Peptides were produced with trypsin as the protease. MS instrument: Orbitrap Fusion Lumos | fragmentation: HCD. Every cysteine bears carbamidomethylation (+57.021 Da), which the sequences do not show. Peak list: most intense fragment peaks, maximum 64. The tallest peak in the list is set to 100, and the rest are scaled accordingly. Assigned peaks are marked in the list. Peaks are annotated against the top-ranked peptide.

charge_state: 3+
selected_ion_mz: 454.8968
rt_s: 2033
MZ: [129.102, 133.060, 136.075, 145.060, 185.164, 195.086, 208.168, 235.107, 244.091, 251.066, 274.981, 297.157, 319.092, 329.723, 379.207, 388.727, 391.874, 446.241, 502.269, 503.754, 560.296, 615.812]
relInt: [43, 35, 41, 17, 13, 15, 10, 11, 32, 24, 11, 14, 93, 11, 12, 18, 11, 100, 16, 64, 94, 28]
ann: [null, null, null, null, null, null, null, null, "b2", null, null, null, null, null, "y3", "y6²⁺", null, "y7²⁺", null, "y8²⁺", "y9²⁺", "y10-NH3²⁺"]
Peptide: DQLDDRLQGFR, 99%
Modified residues: none | Theoretical neutral mass: 1361.6688 Da | Error: -0.2 ppm | Intensity explained: 49% | Bonds covered: 5 of 10 | Measured neutral mass: 1361.669 Da | Order not shown by the fragments: D1-Q2, R6-Q8, G9-R11